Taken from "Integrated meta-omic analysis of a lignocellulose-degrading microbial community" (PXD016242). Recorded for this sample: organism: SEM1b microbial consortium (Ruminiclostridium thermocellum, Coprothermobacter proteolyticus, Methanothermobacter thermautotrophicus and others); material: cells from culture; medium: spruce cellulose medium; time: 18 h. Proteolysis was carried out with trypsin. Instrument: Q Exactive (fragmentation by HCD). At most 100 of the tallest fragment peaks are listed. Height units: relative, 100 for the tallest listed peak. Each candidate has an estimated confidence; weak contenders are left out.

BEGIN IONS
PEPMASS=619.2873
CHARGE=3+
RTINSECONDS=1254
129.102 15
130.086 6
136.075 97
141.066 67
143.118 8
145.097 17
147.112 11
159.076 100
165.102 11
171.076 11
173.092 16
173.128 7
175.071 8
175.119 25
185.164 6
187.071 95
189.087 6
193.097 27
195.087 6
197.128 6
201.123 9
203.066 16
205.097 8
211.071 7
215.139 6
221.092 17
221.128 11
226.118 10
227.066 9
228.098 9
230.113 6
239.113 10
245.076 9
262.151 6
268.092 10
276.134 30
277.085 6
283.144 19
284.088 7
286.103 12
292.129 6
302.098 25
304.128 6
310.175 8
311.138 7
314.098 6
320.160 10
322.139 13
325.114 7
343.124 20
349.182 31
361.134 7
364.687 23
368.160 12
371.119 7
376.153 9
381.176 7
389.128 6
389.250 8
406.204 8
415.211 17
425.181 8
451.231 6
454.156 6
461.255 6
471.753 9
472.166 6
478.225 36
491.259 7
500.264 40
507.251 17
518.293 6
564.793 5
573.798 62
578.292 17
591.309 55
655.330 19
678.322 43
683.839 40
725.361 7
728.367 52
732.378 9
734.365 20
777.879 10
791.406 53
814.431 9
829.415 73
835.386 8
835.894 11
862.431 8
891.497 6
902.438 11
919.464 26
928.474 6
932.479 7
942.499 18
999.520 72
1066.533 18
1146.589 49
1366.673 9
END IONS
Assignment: GEDSTGYFGLTHLESSR (0.99)
Calculated mass: 1854.8384 Da
Matched intensity: 67%
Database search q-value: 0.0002
Protein: N(4)-bis(aminopropyl)spermidine synthase (bpsA, B5Y8E1)
Organism: Coprothermobacter proteolyticus
Precursor neutral mass: 1854.840 Da
Residues the ladder does not order: G1-E2
Matched peaks:
y1 175.119
y2 262.151
y3 349.182
y4 478.225
y5 591.309
y6 728.367
y6++ 364.687
y7 829.415
y7++ 415.211
y8 942.499
y8++ 471.753
y9 999.520
y9++ 500.264
y10 1146.589
y10++ 573.798
y11++ 655.330
y12 1366.673
y12++ 683.839
y13++ 734.365
y14++ 777.879
y15++ 835.386
b2 187.071
b3 302.098
b4 389.128
y7-H2O++ 406.204
y9-H2O++ 491.259
y10-H2O++ 564.793
y13-H2O++ 725.361
b3-H2O 284.088
b4-H2O 371.119
b5-H2O 472.166
a2 159.076
a4 361.134
internal ST-H2O 171.076
internal SS 175.071
internal ST 189.087
internal GY-CO 193.097
internal LT-H2O 197.128
internal DS 203.066
internal FG 205.097
internal LT 215.139
internal GY 221.092
internal ED-H2O 227.066
internal TH 239.113
internal ED 245.076
internal YF-CO 283.144
internal TGY-H2O 304.128
internal YF 311.138
internal TGY 322.139
internal GYF 368.160
internal GYFG 425.181
Y immonium 136.075
y15++ iso1 835.894